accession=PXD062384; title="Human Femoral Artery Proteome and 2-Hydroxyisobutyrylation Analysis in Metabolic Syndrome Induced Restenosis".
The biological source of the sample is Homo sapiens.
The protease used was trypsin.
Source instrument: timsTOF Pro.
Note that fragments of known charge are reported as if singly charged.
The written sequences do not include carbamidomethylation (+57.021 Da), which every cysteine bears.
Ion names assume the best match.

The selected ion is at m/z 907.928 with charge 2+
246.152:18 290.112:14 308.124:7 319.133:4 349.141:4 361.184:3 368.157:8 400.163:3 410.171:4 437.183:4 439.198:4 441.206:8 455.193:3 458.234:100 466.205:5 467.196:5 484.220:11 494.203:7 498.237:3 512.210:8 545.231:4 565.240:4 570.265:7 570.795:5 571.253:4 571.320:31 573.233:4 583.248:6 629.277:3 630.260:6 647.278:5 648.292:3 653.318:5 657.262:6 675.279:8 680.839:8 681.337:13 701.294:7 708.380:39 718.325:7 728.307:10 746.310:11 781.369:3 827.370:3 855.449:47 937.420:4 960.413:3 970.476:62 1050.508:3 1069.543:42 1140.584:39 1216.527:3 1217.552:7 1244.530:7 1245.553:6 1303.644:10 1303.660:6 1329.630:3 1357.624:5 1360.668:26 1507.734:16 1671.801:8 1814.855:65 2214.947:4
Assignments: 290.112 -> b3-18, 308.124 -> b3, 361.184 -> y3, 400.163 -> int DFH, 437.183 -> b4-18, 439.198 -> int FGYA, 441.206 -> y4-17, 455.193 -> b4, 458.234 -> y4, 484.220 -> a5, 494.203 -> b5-18, 512.210 -> b5, 570.795 -> y10^2, 571.320 -> y5, 657.262 -> b6-18, 675.279 -> b6, 680.839 -> y12^2, 681.337 -> y12^2 M+1, 708.380 -> y6, 718.325 -> a7, 728.307 -> b7-18, 746.310 -> b7, 827.370 -> b8-18, 855.449 -> y7, 960.413 -> b9, 970.476 -> y8, 1069.543 -> y9, 1140.584 -> y10, 1244.530 -> b11, 1303.644 -> y11, 1329.630 -> a12, 1357.624 -> b12, 1360.668 -> y12, 1507.734 -> y13, 1814.855 -> prec
Possible peptides:
1) GSYFGYAVDFHIPDAR, probability 0.99
Chemical formula: C85H115N21O24; Intensity explained: 81%; Protein: Integrin alpha-8 (ITGA8, P53708); Protein positions: 54-69; Measured neutral mass: 1813.841 Da; Order not fixed by the main ion series: G1-Y3, D14-R16